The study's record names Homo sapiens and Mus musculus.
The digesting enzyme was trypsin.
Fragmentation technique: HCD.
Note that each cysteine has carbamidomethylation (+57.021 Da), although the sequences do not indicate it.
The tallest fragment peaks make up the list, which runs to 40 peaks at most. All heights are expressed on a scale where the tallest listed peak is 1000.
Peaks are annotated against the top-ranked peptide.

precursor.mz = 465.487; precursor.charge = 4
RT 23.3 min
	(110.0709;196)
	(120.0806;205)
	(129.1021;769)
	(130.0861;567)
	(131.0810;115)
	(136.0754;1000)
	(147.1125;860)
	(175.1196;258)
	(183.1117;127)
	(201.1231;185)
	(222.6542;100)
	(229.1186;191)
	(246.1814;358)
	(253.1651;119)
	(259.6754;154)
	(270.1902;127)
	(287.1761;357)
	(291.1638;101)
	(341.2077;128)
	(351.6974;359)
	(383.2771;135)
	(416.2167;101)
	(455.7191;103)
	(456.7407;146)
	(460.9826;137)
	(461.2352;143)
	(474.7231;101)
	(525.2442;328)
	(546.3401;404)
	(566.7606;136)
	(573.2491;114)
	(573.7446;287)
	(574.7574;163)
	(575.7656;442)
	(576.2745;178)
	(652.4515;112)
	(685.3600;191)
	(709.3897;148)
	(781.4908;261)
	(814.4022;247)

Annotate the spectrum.
y1-H2O: 129.10
y1-NH3: 130.09
immonium Y: 136.08
y1: 147.11
b2-NH3: 253.17
b2: 270.19
y3: 291.16
b3: 383.28
parent-H2O 4+: 460.98
parent-NH3 4+: 461.24
y8 2+: 474.72
y9 2+: 525.24
b4: 546.34
y10-H2O 2+: 566.76
y10 2+: 575.77
b5: 709.39

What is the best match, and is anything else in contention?
LRIYYTTERDEQGSK
Probability correct: 0.99

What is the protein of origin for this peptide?
Inositol 1,4,5-trisphosphate-gated calcium channel ITPR1 (ITPR1, Q14643, Homo sapiens), residues 2233 to 2247; number of other genes with the same peptide: 1.

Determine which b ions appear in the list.
b2, b3, b4 and b5.